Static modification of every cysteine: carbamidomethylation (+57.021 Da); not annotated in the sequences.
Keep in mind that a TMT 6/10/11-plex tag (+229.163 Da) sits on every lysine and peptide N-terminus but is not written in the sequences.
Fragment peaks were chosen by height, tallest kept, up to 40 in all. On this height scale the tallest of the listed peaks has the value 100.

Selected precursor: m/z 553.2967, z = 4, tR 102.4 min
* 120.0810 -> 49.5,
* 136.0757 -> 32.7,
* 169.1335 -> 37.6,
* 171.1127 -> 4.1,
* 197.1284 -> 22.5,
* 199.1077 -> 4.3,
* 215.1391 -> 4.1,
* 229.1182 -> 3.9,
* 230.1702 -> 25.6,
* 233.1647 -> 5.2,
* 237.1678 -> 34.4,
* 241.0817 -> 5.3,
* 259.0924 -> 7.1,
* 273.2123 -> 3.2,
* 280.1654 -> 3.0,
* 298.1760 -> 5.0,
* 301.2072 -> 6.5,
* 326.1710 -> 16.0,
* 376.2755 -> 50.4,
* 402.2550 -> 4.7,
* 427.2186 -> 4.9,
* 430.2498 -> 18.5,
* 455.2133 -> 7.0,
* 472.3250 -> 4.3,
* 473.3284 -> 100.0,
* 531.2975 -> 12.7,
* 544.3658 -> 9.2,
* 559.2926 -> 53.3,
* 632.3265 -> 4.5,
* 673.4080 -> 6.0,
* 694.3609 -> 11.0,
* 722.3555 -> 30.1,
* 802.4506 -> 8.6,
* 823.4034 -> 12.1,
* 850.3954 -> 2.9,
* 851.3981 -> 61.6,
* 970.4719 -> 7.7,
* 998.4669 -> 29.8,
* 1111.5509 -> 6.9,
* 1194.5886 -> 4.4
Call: AEEYEFLTPVEEAPK
Conf.: secure, 99%
Modified residues: only the fixed ones | Precursor mass error: +0.8 ppm | Share of listed intensity explained: 98% | Cleavages seen: 12 of 14 | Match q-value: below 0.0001 | Source protein: Rho GDP-dissociation inhibitor 1 (ARHGDIA, P52565)
Assigned peaks: Imm-F = 120.08, Imm-Y = 136.08, PV-28 internal = 169.13, TP-28 internal = 171.11, PV internal = 197.13, TP internal = 199.11, LT internal = 215.14, VE internal = 229.12, tag ion = 230.17, y2(2+) = 237.17, EE-18 internal = 241.08, EE internal = 259.09, a1 = 273.21, TPV-18 internal = 280.17, TPV internal = 298.18, b1 = 301.21, PVE internal = 326.17, y1 = 376.28, a2 = 402.26, TPVE internal = 427.22, b2 = 430.25, PVEE internal = 455.21, y2 = 473.33, a3 = 531.30, y3 = 544.37, b3 = 559.29, y4 = 673.41, a4 = 694.36, b4 = 722.36, y5 = 802.45, a5 = 823.40, b5 = 851.40, a6 = 970.47, b6 = 998.47, b7 = 1111.55, b8-18 = 1194.59

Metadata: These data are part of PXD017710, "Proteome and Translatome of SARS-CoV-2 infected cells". In terms of species, the sample is from Homo sapiens. Conditions of this sample: run type: fraction series; material: cells; fraction: 2. Digestion protease: trypsin. Spectra were acquired by HCD fragmentation; the instrument was Q Exactive HF.